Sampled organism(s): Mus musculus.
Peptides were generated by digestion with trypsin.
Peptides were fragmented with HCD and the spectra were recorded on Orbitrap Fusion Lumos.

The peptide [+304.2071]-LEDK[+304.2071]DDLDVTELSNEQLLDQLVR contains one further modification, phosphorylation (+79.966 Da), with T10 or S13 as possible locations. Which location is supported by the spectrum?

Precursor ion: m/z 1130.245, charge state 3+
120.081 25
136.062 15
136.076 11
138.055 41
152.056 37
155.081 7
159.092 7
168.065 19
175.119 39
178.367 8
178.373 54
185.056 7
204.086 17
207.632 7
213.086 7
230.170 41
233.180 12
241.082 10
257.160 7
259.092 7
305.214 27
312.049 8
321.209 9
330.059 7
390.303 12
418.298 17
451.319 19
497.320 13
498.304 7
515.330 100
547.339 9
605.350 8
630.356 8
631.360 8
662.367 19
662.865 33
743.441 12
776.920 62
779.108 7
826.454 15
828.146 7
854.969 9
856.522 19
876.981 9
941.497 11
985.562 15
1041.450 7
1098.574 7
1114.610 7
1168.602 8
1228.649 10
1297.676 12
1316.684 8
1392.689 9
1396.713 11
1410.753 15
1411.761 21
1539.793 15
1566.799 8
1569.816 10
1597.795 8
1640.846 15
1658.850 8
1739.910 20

The modification is on S13: [+304.2071]-LEDK[+304.2071]DDLDVTELS[+79.9663]NEQLLDQLVR. Take b10++ at 876.981 and b11++ at 941.497: this evidence fits S13 and not T10.

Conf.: 90%
Alternatives: [+304.2071]-LEDK[+304.2071]DDLDVT[+79.9663]ELSNEQLLDQLVR, 5%
Explained peaks for the leading candidate:
175.119 y1
257.160 y2-NH3
305.214 intact tag
390.303 a1
418.298 b1
497.320 y4-H2O
498.304 y4-NH3
515.330 y4
547.339 b2
605.350 b5++
630.356 y5
662.367 b3
662.865 b6++
743.441 y6
776.920 b8++
826.454 b9++
856.522 y7
876.981 b10++
941.497 b11++